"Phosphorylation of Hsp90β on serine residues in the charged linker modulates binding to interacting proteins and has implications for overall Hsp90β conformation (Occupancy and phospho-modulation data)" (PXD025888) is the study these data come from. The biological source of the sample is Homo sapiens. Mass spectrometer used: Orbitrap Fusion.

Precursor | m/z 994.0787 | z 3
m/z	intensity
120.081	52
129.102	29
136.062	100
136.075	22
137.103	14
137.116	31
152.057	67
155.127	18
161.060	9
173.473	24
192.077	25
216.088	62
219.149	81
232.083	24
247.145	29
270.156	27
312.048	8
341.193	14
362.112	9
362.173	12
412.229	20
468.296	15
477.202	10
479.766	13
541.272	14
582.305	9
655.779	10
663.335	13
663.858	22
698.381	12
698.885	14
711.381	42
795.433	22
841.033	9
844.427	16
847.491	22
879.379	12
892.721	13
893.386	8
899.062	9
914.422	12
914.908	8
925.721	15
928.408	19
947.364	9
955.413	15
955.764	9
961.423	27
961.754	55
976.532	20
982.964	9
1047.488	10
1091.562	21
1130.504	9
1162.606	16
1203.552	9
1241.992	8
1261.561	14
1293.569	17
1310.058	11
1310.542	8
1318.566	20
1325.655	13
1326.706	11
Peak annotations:
m/z 120.081: immonium F
m/z 136.075: immonium Y
m/z 137.116: y1-H2O
m/z 155.127: y1
m/z 219.149: a2
m/z 247.145: b2
m/z 270.156: y2
m/z 341.193: y3
m/z 362.173: b3
m/z 412.229: y4
m/z 477.202: b4
m/z 479.766: y9-H2O²⁺
m/z 541.272: y5
m/z 663.335: y12²⁺
m/z 711.381: y7
m/z 847.491: y8
m/z 914.422: y16²⁺
m/z 961.423: p-H3PO4³⁺
m/z 961.754: p-H3PO4³⁺ 13C
m/z 976.532: y9
m/z 1091.562: y10
m/z 1162.606: y11
m/z 1318.566: y23-H3PO4²⁺
m/z 1325.655: y12
Top candidate: VFDDES[Phospho]DEK[Label:13C(6)15N(2)]EDEEYADEK[Label:13C(6)15N(2)]GLEAADK[Label:13C(6)15N(2)]
How sure: 99%
Elemental formula: C102[13C]18H179N22[15N]6O57P
Calculated mass: 2979.2132 Da
Error: +0.3 ppm
Bonds covered: 15 of 24
Protein: 17S U2 SnRNP complex component HTATSF1 (HTATSF1, O43719)
Location: 637-661
Species: Homo sapiens
Neutral mass: 2979.214 Da
Residues whose order the peaks leave open: V1-F2, E5-K9, E10-E13, G19-L20